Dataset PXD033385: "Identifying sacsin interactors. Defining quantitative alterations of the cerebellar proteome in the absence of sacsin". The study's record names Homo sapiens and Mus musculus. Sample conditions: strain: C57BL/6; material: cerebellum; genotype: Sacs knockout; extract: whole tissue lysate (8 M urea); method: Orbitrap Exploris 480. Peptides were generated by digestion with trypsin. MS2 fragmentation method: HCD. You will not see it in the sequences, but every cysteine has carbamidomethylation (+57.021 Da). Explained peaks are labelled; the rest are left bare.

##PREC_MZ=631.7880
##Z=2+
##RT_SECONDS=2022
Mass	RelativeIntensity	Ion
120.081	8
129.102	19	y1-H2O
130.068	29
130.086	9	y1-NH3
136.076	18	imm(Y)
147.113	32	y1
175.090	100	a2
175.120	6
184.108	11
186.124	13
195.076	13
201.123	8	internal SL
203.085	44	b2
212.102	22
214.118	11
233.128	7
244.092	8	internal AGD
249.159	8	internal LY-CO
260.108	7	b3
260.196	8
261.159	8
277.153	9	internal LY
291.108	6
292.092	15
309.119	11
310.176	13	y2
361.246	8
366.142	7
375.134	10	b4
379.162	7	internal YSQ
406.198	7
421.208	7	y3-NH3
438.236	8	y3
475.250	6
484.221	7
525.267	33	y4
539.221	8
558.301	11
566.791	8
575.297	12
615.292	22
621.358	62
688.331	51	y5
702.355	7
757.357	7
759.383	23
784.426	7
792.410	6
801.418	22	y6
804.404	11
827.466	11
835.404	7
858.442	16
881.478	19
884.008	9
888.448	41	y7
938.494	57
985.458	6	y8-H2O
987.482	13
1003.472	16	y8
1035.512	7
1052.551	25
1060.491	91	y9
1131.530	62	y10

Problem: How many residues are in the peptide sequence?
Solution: 11 residues in total.

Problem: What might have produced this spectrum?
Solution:
1) MAGDSLYSQYK (confident, 99%)
Another precursor seems to contribute: NPNGPYPYTLK, charge 2, m/z 632.32; its peaks: b2 212.10, y2 260.20, y3 361.25, y5 621.36, y6 784.43, y7 881.48, y8 938.49